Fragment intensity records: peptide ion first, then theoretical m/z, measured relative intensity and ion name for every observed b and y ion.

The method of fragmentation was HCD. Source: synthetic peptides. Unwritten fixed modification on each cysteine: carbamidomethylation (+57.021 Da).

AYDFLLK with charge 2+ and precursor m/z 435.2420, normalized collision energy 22
{147.113, 5} [y(1)] {235.108, 20} [b(2)]
{260.197, 5} [y(2)] {350.135, 5} [b(3)]
{373.281, 3} [y(3)] {399.723, 7} [y(6)^2]
{520.349, 10} [y(4)] {610.287, 1} [b(5)]
{635.376, 100} [y(5)] {798.440, 25} [y(6)]

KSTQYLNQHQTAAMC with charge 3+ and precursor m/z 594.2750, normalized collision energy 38
{179.048, 100} [y(1)] {216.134, 2} [b(2)]
{310.089, 9} [y(2)] {445.241, 2} [b(4)]
{550.778, 6} [b(9)^2] {608.304, 3} [b(5)]
{614.807, 11} [b(10)^2] {665.331, 7} [b(11)^2]
{700.849, 4} [b(12)^2] {721.388, 3} [b(6)]
{736.368, 2} [b(13)^2] {835.431, 2} [b(7)]
{963.489, 5} [b(8)] {1100.548, 5} [b(9)]

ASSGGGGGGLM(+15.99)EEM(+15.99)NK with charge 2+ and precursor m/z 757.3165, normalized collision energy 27
{147.113, 12} [y(1)] {159.076, 13} [b(2)]
{246.108, 2} [b(3)] {261.156, 25} [y(2)]
{303.130, 6} [b(4)] {360.151, 12} [b(5)]
{408.191, 33} [y(3)] {417.173, 7} [b(6)]
{474.194, 7} [b(7)] {492.212, 2} [y(8)^2]
{520.723, 5} [y(9)^2] {531.216, 6} [b(8)]
{537.234, 30} [y(4)] {549.234, 11} [y(10)^2]
{577.744, 22} [y(11)^2] {588.237, 6} [b(9)]
{606.255, 27} [y(12)^2] {634.766, 60} [y(13)^2]
{666.276, 43} [y(5)] {678.282, 100} [y(14)^2]
{701.321, 10} [b(10)] {721.798, 30} [y(15)^2]
{813.312, 53} [y(6)] {848.357, 7} [b(11)]
{926.396, 16} [y(7)] {977.399, 9} [b(12)]
{983.417, 32} [y(8)] {1040.439, 38} [y(9)]
{1097.460, 38} [y(10)] {1106.442, 7} [b(13)]
{1154.482, 35} [y(11)] {1211.503, 27} [y(12)]
{1253.477, 5} [b(14)] {1268.525, 17} [y(13)]
{1355.557, 7} [y(14)] {1367.520, 3} [b(15)]

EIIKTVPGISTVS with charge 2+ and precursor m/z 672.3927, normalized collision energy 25
{205.118, 65} [y(2)] {243.134, 25} [b(2)]
{306.166, 13} [y(3)] {356.218, 9} [b(3)]
{393.198, 25} [y(4)] {419.755, 4} [b(8)^2]
{476.297, 100} [b(9)^2] {484.313, 5} [b(4)]
{519.813, 16} [b(10)^2] {570.337, 4} [b(11)^2]
{585.361, 9} [b(5)] {619.871, 2} [b(12)^2]
{660.356, 98} [y(7)] {684.429, 69} [b(6)]
{759.425, 2} [y(8)] {781.482, 4} [b(7)]
{838.503, 35} [b(8)] {951.587, 55} [b(9)]
{988.567, 5} [y(10)] {1038.619, 16} [b(10)]
{1101.651, 7} [y(11)] {1139.667, 29} [b(11)]

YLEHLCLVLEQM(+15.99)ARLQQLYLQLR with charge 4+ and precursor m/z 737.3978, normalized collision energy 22
{416.262, 15} [y(3)] {465.231, 19} [b(7)^2]
{514.765, 42} [b(8)^2] {529.346, 42} [y(4)]
{559.647, 12} [y(13)^3] {571.307, 27} [b(9)^2]
{602.661, 15} [y(14)^3] {635.829, 31} [b(10)^2]
{640.356, 50} [y(15)^3] {665.901, 15} [y(10)^2]
{692.409, 69} [y(5)] {699.858, 12} [b(11)^2]
{701.420, 50} [y(11)^2] {714.699, 35} [b(17)^3]
{752.394, 23} [b(18)^3] {773.376, 23} [b(12)^2]
{774.938, 46} [y(12)^2] {805.493, 27} [y(6)]
{808.894, 4} [b(13)^2] {816.371, 12} [b(6)]
{838.967, 65} [y(13)^2] {886.945, 12} [b(14)^2]
{903.488, 100} [y(14)^2] {929.455, 35} [b(7)]
{933.552, 12} [y(7)] {943.487, 12} [b(15)^2]
{960.030, 92} [y(15)^2] {1007.516, 19} [b(16)^2]
{1009.564, 12} [y(16)^2] {1028.523, 65} [b(8)]
{1071.545, 27} [b(17)^2] {1128.087, 23} [b(18)^2]
{1141.607, 15} [b(9)] {1270.650, 4} [b(10)]

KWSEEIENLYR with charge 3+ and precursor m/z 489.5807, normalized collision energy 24
{175.119, 16} [y(1)] {266.132, 5} [b(4)^2]
{283.158, 5} [y(4)^2] {315.182, 4} [b(2)]
{330.653, 5} [b(5)^2] {338.182, 42} [y(2)]
{347.680, 5} [y(5)^2] {387.195, 2} [b(6)^2]
{402.214, 4} [b(3)] {404.222, 5} [y(6)^2]
{451.266, 26} [y(3)] {451.716, 2} [b(7)^2]
{531.256, 28} [b(4)] {565.309, 86} [y(4)]
{660.299, 100} [b(5)] {694.352, 61} [y(5)]
{773.383, 40} [b(6)] {807.436, 5} [y(6)]
{902.425, 12} [b(7)] {1016.468, 7} [b(8)]

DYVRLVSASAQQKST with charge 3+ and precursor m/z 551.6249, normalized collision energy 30
{120.066, 100} [y(1)] {207.098, 18} [y(2)]
{267.637, 16} [b(4)^2] {279.098, 65} [b(2)]
{296.158, 14} [y(5)^2] {324.179, 10} [b(5)^2]
{331.677, 20} [y(6)^2] {335.193, 61} [y(3)]
{373.713, 18} [b(6)^2] {375.193, 12} [y(7)^2]
{417.229, 20} [b(7)^2] {452.748, 14} [b(8)^2]
{463.251, 53} [y(4)] {496.264, 10} [b(9)^2]
{534.267, 59} [b(4)] {591.310, 61} [y(5)]
{638.354, 33} [y(12)^2] {647.351, 84} [b(5)]
{662.347, 71} [y(6)] {687.889, 71} [y(13)^2]
{746.420, 75} [b(6)] {749.379, 86} [y(7)]
{767.405, 35} [b(14)^2] {820.416, 16} [y(8)]
{833.452, 78} [b(7)] {904.489, 86} [b(8)]
{907.448, 29} [y(9)] {991.521, 31} [b(9)]
{1062.558, 20} [b(10)]

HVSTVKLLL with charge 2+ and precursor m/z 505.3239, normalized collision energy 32
{132.102, 59} [y(1)] {237.135, 100} [b(2)]
{245.186, 47} [y(2)] {324.167, 5} [b(3)]
{383.235, 75} [b(7)^2] {425.214, 8} [b(4)]
{439.777, 34} [b(8)^2] {486.365, 12} [y(4)]
{524.283, 44} [b(5)] {652.378, 29} [b(6)]
{765.462, 29} [b(7)] {773.513, 28} [y(7)]

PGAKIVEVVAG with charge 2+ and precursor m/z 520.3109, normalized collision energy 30
{147.076, 51} [y(2)] {155.081, 2} [b(2)]
{226.119, 2} [b(3)] {246.145, 10} [y(3)]
{348.208, 9} [b(7)^2] {354.214, 10} [b(4)]
{397.742, 59} [b(8)^2] {447.276, 18} [b(9)^2]
{467.298, 6} [b(5)] {482.795, 4} [b(10)^2]
{566.366, 14} [b(6)] {695.409, 25} [b(7)]
{794.477, 100} [b(8)] {893.545, 40} [b(9)]

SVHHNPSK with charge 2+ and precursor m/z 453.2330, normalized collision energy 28
{147.113, 13} [y(1)] {187.108, 8} [b(2)]
{234.145, 6} [y(2)] {288.138, 2} [b(5)^2]
{324.167, 18} [b(3)] {331.198, 14} [y(3)]
{336.664, 3} [b(6)^2] {360.183, 100} [y(6)^2]
{380.180, 3} [b(7)^2] {409.717, 5} [y(7)^2]
{445.241, 17} [y(4)] {461.226, 9} [b(4)]
{575.268, 18} [b(5)] {582.299, 31} [y(5)]
{719.358, 24} [y(6)] {759.353, 7} [b(7)]

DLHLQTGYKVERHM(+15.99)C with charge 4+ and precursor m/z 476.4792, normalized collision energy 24
{179.048, 29} [y(1)] {229.118, 7} [b(2)]
{326.084, 7} [y(2)] {366.177, 21} [b(3)]
{432.866, 7} [y(10)^3] {488.229, 14} [y(7)^2]
{513.247, 21} [y(12)^3] {526.611, 21} [b(13)^3]
{558.933, 100} [y(13)^3] {569.760, 14} [y(8)^2]
{575.623, 21} [b(14)^3] {598.271, 21} [y(9)^2]
{648.795, 29} [y(10)^2]

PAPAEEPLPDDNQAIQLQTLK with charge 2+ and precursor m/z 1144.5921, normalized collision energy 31
{147.113, 13} [y(1)] {169.097, 65} [b(2)]
{260.197, 11} [y(2)] {266.150, 14} [b(3)]
{337.187, 24} [b(4)] {361.245, 22} [y(3)]
{466.230, 29} [b(5)] {489.303, 18} [y(4)]
{595.272, 60} [b(6)] {602.387, 27} [y(5)]
{692.325, 9} [b(7)] {730.446, 42} [y(6)]
{742.391, 29} [y(13)^2] {798.933, 3} [y(14)^2]
{805.409, 36} [b(8)] {843.530, 19} [y(7)]
{847.460, 13} [y(15)^2] {902.462, 2} [b(9)]
{911.981, 3} [y(16)^2] {914.567, 19} [y(8)]
{1017.489, 3} [b(10)] {1042.625, 8} [y(9)]
{1060.547, 32} [y(19)^2] {1096.066, 4} [y(20)^2]
{1156.668, 20} [y(10)] {1271.695, 12} [y(11)]
{1386.722, 5} [y(12)] {1445.654, 4} [b(14)]
{1483.775, 100} [y(13)] {1558.738, 5} [b(15)]
{1596.859, 6} [y(14)] {1686.797, 4} [b(16)]
{1693.912, 69} [y(15)] {1822.954, 3} [y(16)]
{1951.997, 3} [y(17)]

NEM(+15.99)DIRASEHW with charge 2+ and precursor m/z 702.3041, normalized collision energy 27
{205.097, 12} [y(1)] {244.093, 14} [b(2)]
{342.156, 38} [y(2)] {391.128, 5} [b(3)]
{449.730, 10} [y(7)^2] {471.199, 2} [y(3)]
{506.155, 12} [b(4)] {531.730, 5} [b(9)^2]
{558.231, 5} [y(4)] {580.761, 14} [y(9)^2]
{600.259, 100} [b(10)^2] {629.268, 7} [y(5)]
{645.283, 12} [y(10)^2] {775.340, 7} [b(6)]
{785.369, 14} [y(6)] {846.377, 2} [b(7)]
{898.453, 17} [y(7)] {933.409, 10} [b(8)]
{1013.480, 10} [y(8)] {1062.452, 88} [b(9)]
{1160.515, 10} [y(9)] {1199.511, 17} [b(10)]

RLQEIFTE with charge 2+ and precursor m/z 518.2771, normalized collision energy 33
{148.060, 51} [y(1)] {249.108, 63} [y(2)]
{264.150, 3} [b(4)^2] {270.192, 3} [b(2)]
{320.692, 2} [b(5)^2] {396.177, 4} [y(3)]
{398.251, 13} [b(3)] {444.751, 6} [b(7)^2]
{509.261, 16} [y(4)] {527.294, 100} [b(4)]
{640.378, 96} [b(5)] {787.446, 80} [b(6)]
{888.494, 17} [b(7)]